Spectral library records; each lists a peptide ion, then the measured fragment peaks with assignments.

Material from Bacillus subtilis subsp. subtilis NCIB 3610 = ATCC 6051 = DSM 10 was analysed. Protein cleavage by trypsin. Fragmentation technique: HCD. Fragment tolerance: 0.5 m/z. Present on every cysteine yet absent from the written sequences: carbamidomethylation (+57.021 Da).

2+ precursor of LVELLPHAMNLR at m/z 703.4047
{207.1, 2%}
{213.1, 25%} b2
{214.1, 2%}
{215.2, 3%}
{225.2, 1%}
{227.2, 4%}
{229.1, 5%}
{235.1, 7%}
{243.2, 8%}
{253.2, 1%}
{281.2, 1%}
{288.3, 2%}
{306.1, 2%}
{314.2, 2%}
{324.2, 1%}
{326.2, 2%}
{338.2, 2%}
{340.2, 2%}
{342.2, 48%} b3
{343.1, 5%}
{356.2, 7%}
{370.1, 1%}
{371.2, 10%} y6++
{376.2, 2%}
{385.1, 1%}
{402.2, 2%} y3
{410.3, 3%}
{411.2, 3%}
{419.1, 1%}
{419.8, 20%} y7++
{427.3, 7%} a4
{428.3, 1%}
{437.1, 2%}
{455.2, 19%} b4
{456.3, 3%} b4 isotope
{469.2, 3%}
{476.4, 3%} y8++
{523.3, 2%}
{533.2, 6%} y4
{534.3, 1%} y4 isotope
{540.2, 2%} a5
{551.1, 1%}
{568.3, 2%} b5
{588.4, 3%}
{597.4, 5%} y10++
{604.3, 11%} y5
{647.3, 1%}
{664.3, 2%}
{682.2, 1%}
{685.2, 1%}
{741.5, 8%}
{778.3, 2%}
{820.3, 1%}
{821.5, 7%}
{838.4, 100%} y7
{839.4, 25%} y7 isotope
{840.4, 2%}
{951.4, 13%} y8
{952.4, 4%} y8 isotope
{1064.6, 7%} y9
{1065.7, 3%} y9 isotope
{1177.0, 1%}
{1193.6, 10%} y10
{1194.6, 6%} y10 isotope
Conf.: very strong

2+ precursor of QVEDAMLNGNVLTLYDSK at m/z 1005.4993
{200.4, 18%}
{210.3, 17%}
{211.2, 17%}
{228.1, 39%} b2
{234.1, 42%} y2
{242.1, 13%}
{245.1, 23%}
{248.1, 13%}
{249.2, 13%}
{271.2, 17%}
{277.1, 12%}
{282.2, 18%}
{298.1, 16%}
{311.2, 19%}
{313.1, 16%}
{314.4, 13%}
{315.8, 27%}
{328.2, 17%}
{339.1, 17%} b3-H2O
{340.1, 21%} b3-NH3
{346.2, 13%}
{349.2, 32%} y3
{350.1, 100%}
{353.2, 21%}
{357.1, 12%} b3
{359.2, 13%}
{384.2, 17%}
{417.2, 14%}
{435.1, 27%}
{453.1, 23%}
{454.1, 26%} b4-H2O
{455.2, 68%} b4-NH3
{463.1, 63%}
{481.2, 24%}
{498.2, 16%}
{512.2, 60%} y4
{525.2, 14%} b5-H2O
{526.2, 60%} b5-NH3
{543.1, 21%} b5
{552.3, 12%}
{570.2, 14%}
{576.2, 15%}
{591.2, 13%}
{599.3, 19%}
{625.2, 30%} y5
{656.2, 15%} b6-H2O
{657.3, 19%}
{694.2, 18%}
{718.3, 15%}
{726.2, 60%} y6
{727.4, 14%}
{751.4, 14%}
{803.6, 14%}
{815.3, 19%}
{839.7, 53%}
{917.4, 13%}
{918.4, 18%}
{938.4, 14%} y8
{974.5, 27%}
{996.6, 24%} p-H2O++
{1019.3, 16%}
{1109.5, 21%} y10
{1120.6, 22%}
{1154.3, 13%}
Conf.: very strong

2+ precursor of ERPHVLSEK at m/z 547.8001
{235.1, 10%}
{240.1, 9%}
{244.1, 6%}
{246.6, 5%}
{258.2, 25%} a2
{259.0, 5%}
{260.6, 10%} b4++
{269.2, 28%}
{276.2, 17%} y2
{286.3, 35%}
{296.2, 7%}
{300.1, 5%}
{310.3, 23%} b5++
{342.1, 5%}
{345.2, 7%} y3-H2O
{352.7, 6%}
{363.1, 45%} y3
{364.2, 6%} y3 isotope
{366.8, 15%} b6++
{400.1, 6%}
{401.3, 25%}
{410.3, 15%} b7++
{417.1, 5%}
{441.7, 11%}
{447.1, 5%}
{458.2, 5%} y4-H2O
{459.2, 13%} y4-NH3
{460.9, 6%}
{465.9, 15%}
{473.2, 5%}
{474.7, 23%}
{476.2, 21%} y4
{477.3, 5%} y4 isotope
{483.5, 45%} y8++
{488.2, 5%}
{490.2, 12%}
{492.2, 5%}
{504.1, 8%}
{505.2, 8%}
{514.2, 10%}
{516.1, 9%}
{520.2, 32%} b4
{521.3, 6%} b4 isotope
{530.2, 31%}
{531.2, 8%}
{539.0, 100%} p-H2O++
{575.2, 10%} y5
{591.2, 15%}
{619.4, 39%} b5
{704.4, 18%} a6
{732.3, 37%} b6
{733.4, 12%} b6 isotope
{791.3, 10%}
{801.4, 10%} b7-H2O
{809.5, 29%} y7
{810.6, 5%} y7 isotope
{819.4, 17%} b7
{820.4, 5%} b7 isotope
{920.3, 11%}
{921.4, 5%}
{948.4, 29%} b8
{949.4, 16%} b8 isotope
{966.4, 10%}
{967.4, 6%}
Conf.: very strong

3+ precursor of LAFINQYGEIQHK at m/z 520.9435
{219.1, 3%}
{222.1, 2%}
{226.2, 2%}
{228.2, 2%}
{233.2, 9%}
{240.1, 3%}
{241.1, 2%}
{243.1, 5%}
{253.1, 4%}
{254.1, 2%}
{261.1, 3%}
{266.1, 3%} y2-H2O
{284.2, 5%} y2
{287.3, 1%}
{293.3, 2%}
{298.2, 7%}
{299.2, 4%}
{321.1, 3%}
{332.1, 3%} b3
{333.1, 4%}
{334.2, 2%}
{356.2, 2%}
{372.2, 95%}
{375.2, 2%}
{392.2, 2%}
{395.2, 2%} y3-NH3
{412.2, 2%} y3
{428.8, 18%} y7-H2O++
{446.3, 2%}
{450.1, 3%}
{493.0, 4%}
{503.2, 8%}
{504.3, 5%}
{512.2, 2%}
{525.2, 3%}
{541.6, 5%}
{550.4, 3%}
{558.9, 8%} y9++
{574.3, 11%}
{575.3, 11%} b10++
{576.2, 3%}
{615.6, 4%}
{645.3, 9%}
{646.3, 12%}
{647.5, 2%}
{654.2, 1%}
{680.4, 2%}
{689.0, 9%} y11++
{711.3, 10%} y6
{712.5, 3%}
{724.1, 2%}
{725.0, 4%}
{726.2, 2%}
{742.3, 34%}
{743.3, 100%}
{744.4, 17%}
{856.4, 10%} y7-H2O
{857.6, 3%} y7-H2O isotope
{874.4, 8%} y7
{875.5, 3%} y7 isotope
{985.5, 3%}
{1002.4, 2%} y8
{1116.5, 4%} y9
{1117.5, 2%} y9 isotope
Conf.: very strong

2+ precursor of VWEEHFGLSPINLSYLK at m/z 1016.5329
{228.1, 23%}
{242.2, 21%} y2-H2O
{249.1, 27%}
{258.2, 53%} a2
{259.2, 26%}
{260.2, 95%} y2
{267.1, 44%}
{285.1, 34%}
{286.1, 96%} b2
{287.2, 35%}
{297.1, 26%}
{298.1, 23%}
{316.2, 28%}
{325.2, 48%}
{326.2, 30%}
{378.2, 37%}
{396.2, 40%}
{415.2, 58%} b3
{423.2, 58%} y3
{424.2, 28%}
{438.2, 24%}
{507.2, 21%}
{510.3, 100%} y4
{511.2, 36%} y4 isotope
{525.2, 28%}
{526.1, 27%}
{543.2, 26%} b9++
{544.2, 30%} b4
{582.2, 23%}
{592.1, 25%}
{623.3, 33%} y5
{624.4, 24%}
{653.2, 100%}
{654.4, 64%}
{681.2, 100%} b5
{682.2, 56%} b5 isotope
{705.5, 23%} b12++
{729.3, 20%}
{737.3, 51%} y6
{738.4, 34%}
{745.3, 89%}
{762.2, 34%}
{796.5, 29%}
{800.4, 53%}
{801.4, 39%}
{809.9, 39%}
{828.3, 74%} b6
{829.5, 79%}
{865.2, 23%}
{874.3, 54%}
{885.3, 34%} b7
{886.5, 34%}
{947.4, 72%} y8
{948.5, 85%}
{967.5, 27%}
{998.4, 44%} b8
{999.4, 64%}
{1008.1, 54%}
{1034.5, 74%} y9
{1035.6, 77%}
{1067.4, 44%} b9-H2O
{1068.5, 45%}
{1085.4, 51%} b9
{1086.5, 56%}
Conf.: very strong